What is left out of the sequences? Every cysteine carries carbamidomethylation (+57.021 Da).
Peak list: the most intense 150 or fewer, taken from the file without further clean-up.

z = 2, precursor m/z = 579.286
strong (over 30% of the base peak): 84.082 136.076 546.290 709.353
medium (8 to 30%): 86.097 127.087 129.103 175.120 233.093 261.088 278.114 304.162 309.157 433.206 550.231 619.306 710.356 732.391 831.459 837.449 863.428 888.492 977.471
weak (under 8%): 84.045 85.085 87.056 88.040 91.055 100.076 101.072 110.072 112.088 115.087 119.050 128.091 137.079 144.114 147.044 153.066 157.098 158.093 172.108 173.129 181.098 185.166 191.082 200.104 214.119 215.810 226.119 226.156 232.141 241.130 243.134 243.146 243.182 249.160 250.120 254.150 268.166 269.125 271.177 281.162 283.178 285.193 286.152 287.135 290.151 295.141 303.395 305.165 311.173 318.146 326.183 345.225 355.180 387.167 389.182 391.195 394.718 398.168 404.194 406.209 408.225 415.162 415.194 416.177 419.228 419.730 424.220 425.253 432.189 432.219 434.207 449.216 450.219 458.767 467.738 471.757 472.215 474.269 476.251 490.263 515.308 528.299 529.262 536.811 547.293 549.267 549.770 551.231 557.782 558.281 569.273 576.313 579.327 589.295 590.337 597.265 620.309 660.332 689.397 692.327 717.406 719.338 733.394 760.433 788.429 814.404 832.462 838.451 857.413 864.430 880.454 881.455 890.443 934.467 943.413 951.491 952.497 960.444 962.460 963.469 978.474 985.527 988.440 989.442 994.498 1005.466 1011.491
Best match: YNK[Carbamyl]YLEER (confidence 0.90)
Mods: carbamylation on K3
Bond coverage: 7 of 7
Precursor neutral mass: 1156.557 Da
Order not fixed by the main ion series: none
Peak annotations:
Imm-E-H2O: 84.045
Imm-L/I: 86.097
Imm-N: 87.056
Imm-R-NH3: 112.088
Imm-Y: 136.076
Imm-Y isotope: 137.079
y1-NH3: 158.093
y1: 175.120
int(LE): 243.134
a2: 250.120
b2-NH3: 261.088
b2: 278.114
y2-H2O: 286.152
y2-NH3: 287.135
y2: 304.162
y2 isotope: 305.165
y5^2: 355.180
y3-H2O: 415.194
y3-NH3: 416.177
b3-NH3: 432.189
y6-NH3^2: 432.219
y3: 433.206
y3 isotope: 434.207
b3: 449.216
b3 isotope: 450.219
y4-NH3: 529.262
y4: 546.290
y4 isotope: 547.293
y5-NH3: 692.327
y5: 709.353
y5 isotope: 710.356
y6-NH3: 863.428
y6-NH3 isotope: 864.430
y6: 880.454
y6 isotope: 881.455
y7-NH3: 977.471
y7-NH3 isotope: 978.474
y7: 994.498

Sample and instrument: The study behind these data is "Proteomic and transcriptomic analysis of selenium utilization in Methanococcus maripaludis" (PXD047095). Taxonomy: Methanococcus maripaludis. The study asks which genes and proteins of the methanogenic archaeon Methanococcus maripaludis respond to selenium supply. Five replicate cultures grown with selenite (culture 0) were serially passaged eight times in selenium-free medium (cultures 1 to 8), and the proteome and transcriptome of selenium-adequate and selenium-depleted cells were compared. Selenium sources and putative transporter mutants were further tested with a reporter strain. Experimental condition: strain: JJ (DSM 2067); genome: CP026606; material: cells; medium: McSe medium. Digested with trypsin. MS/MS on Q Exactive, fragmentation by HCD.